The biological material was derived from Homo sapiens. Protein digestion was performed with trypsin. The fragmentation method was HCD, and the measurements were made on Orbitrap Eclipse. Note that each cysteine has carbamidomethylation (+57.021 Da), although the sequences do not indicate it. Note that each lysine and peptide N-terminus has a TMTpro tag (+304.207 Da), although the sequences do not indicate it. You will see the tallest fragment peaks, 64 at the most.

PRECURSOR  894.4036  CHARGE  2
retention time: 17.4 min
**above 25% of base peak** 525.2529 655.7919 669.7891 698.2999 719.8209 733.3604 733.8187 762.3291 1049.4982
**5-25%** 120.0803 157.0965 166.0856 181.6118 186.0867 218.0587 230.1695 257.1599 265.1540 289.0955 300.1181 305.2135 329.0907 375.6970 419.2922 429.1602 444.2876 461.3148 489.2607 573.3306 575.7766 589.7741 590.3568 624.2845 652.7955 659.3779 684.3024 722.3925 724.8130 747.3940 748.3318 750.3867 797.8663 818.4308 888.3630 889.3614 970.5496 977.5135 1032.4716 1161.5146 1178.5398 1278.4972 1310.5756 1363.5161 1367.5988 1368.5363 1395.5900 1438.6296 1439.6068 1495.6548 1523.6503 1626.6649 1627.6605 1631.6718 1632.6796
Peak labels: y1 166.0856, y2 265.1540, b1 461.3148, b2 590.3568, b3 750.3867, b6 1049.4982, b6++ 525.2529, b7 1178.5398, b7++ 589.7741, b8++ 669.7891, b9 1395.5900, b9++ 698.2999, b10++ 733.8187, b11 1523.6503, b11++ 762.3291, b2-NH3 573.3306, b3-NH3 733.3604, b6-NH3 1032.4716, b7-NH3 1161.5146, b10-H2O++ 724.8130, a3 722.3925, a9 1367.5988, a11 1495.6548, internal GV 157.0965, internal GAG 186.0867, internal CG 218.0587, internal CGA 289.0955, internal PSD 300.1181, internal PSDE 429.1602, Imm-F 120.0803, whole tag 305.2135
Plausible peptides: {"RECPSDECGAGVF": 0.99}
Chemical formula: C67[13C]7H115N19[15N]2O26S2; Monoisotopic mass: 1786.7939 Da; Protein match: Ubiquitin-ribosomal protein eS31 fusion protein (RPS27A, P62979); Location: 119-131; Organism: Homo sapiens; Precursor neutral mass: 1786.793 Da